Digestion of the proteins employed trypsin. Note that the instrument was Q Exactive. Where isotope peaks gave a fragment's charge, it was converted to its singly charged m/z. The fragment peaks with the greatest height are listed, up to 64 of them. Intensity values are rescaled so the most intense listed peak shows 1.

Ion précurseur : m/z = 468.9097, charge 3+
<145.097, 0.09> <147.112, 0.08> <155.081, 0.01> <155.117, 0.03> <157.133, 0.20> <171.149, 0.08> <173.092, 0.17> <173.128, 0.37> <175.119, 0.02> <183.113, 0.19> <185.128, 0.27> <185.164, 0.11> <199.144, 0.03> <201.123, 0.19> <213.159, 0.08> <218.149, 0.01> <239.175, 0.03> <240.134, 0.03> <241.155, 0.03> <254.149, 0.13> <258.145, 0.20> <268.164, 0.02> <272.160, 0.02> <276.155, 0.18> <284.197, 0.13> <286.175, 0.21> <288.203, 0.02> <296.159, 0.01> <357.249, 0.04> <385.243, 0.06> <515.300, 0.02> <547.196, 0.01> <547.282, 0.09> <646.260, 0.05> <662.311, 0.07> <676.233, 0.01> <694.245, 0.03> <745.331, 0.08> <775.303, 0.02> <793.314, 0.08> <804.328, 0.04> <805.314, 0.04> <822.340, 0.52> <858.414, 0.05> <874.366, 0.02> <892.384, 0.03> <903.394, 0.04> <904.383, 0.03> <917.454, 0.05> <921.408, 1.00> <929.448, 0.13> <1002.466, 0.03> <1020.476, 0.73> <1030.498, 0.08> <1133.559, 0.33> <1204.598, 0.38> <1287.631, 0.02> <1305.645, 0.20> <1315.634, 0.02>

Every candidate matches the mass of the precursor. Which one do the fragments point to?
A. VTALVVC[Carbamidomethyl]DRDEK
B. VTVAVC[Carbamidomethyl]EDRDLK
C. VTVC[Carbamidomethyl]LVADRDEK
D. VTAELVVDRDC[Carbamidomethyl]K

Option A.

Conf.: very strong
Assignments: [(921.408, "y7"), (1020.476, "y8"), (822.340, "y6"), (1204.598, "y10"), (173.128, "a2"), (1133.559, "y9"), (185.128, "AL internal"), (286.175, "TAL internal"), (157.133, "AL-CO internal"), (1305.645, "y11"), (258.145, "y2-H2O"), (201.123, "b2"), (183.113, "b2-H2O"), (276.155, "y2"), (173.092, "TA internal"), (284.197, "ALV internal"), (254.149, "b3-H2O"), (185.164, "LV-CO internal"), (145.097, "TA-CO internal"), (547.282, "y4"), (213.159, "LV internal"), (171.149, "VV-CO internal"), (147.112, "y1"), (662.311, "y5"), (385.243, "b4"), (903.394, "y7-H2O"), (804.328, "y6-H2O"), (357.249, "a4"), (805.314, "y6-NH3"), (904.383, "y7-NH3"), (199.144, "VV internal"), (1002.466, "y8-H2O"), (1287.631, "y11-H2O"), (272.160, "b3"), (268.164, "TAL-H2O internal"), (547.196, "C[Carbamidomethyl]DRD internal"), (155.081, "TA-H2O internal")]